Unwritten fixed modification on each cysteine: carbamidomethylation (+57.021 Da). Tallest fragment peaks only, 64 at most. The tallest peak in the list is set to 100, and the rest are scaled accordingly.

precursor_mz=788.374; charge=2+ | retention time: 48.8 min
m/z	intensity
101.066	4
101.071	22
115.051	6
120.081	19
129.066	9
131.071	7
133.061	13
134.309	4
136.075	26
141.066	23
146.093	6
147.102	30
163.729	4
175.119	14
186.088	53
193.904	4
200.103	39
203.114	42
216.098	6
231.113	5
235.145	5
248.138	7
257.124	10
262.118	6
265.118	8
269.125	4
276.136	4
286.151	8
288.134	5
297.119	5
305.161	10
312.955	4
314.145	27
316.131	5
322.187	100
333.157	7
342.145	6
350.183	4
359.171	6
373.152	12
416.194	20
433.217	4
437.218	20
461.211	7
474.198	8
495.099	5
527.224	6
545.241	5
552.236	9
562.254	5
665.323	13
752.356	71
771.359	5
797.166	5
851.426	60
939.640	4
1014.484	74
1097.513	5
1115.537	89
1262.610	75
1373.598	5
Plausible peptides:
1. GGAQFTYVSLDDFR	almost certain, 99%
Modified residues: none | Molecular formula: C71H102N18O23 | Calculated mass: 1574.7365 Da | Bond coverage: 12 of 13 | Stretches of unproven order: none
Fragment assignments: 175.119 y1, 322.187 y2, 437.218 y3, 552.236 y4, 665.323 y5, 752.356 y6, 851.426 y7, 1014.484 y8, 1115.537 y9, 1262.610 y10, 115.051 b2, 186.088 b3, 314.145 b4, 461.211 b5, 562.254 b6, 305.161 y2-NH3, 1097.513 y9-H2O, 297.119 b4-NH3, 545.241 b6-NH3, 286.151 a4, 433.217 a5, 129.066 internal-GA, 200.103 internal-AQ, 248.138 internal-QF-CO, 257.124 internal-GAQ, 265.118 internal-TY, 276.136 internal-QF, 101.071 imm. Q, 120.081 imm. F, 136.075 imm. Y

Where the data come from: The enzyme used for digestion was trypsin. The instrument in this experiment was Q Exactive HF; ions were fragmented by HCD.